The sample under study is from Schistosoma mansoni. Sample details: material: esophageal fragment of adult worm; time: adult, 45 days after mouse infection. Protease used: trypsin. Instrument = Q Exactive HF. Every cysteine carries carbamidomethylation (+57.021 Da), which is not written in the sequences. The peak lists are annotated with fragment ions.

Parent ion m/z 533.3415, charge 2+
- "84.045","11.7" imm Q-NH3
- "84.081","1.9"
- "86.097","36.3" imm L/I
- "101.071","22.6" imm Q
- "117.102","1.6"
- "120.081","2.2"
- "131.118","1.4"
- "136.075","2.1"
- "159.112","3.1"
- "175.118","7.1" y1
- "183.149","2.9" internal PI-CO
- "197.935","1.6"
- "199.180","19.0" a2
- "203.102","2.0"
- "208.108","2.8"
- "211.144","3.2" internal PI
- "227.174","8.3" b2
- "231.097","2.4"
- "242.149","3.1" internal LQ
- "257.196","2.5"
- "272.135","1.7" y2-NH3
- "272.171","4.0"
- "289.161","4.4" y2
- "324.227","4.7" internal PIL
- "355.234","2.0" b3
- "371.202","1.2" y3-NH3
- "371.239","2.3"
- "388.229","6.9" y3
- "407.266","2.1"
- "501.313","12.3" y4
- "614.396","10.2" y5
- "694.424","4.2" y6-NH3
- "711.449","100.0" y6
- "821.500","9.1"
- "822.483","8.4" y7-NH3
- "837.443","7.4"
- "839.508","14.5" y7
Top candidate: LLQPILVNR
Confidence in the match: near certain, 99%
Mods: none
Molecular formula: C49H88N14O12
Theoretical neutral mass: 1064.6706 Da
Matched intensity: 85%
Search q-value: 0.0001
Order taken from the database: none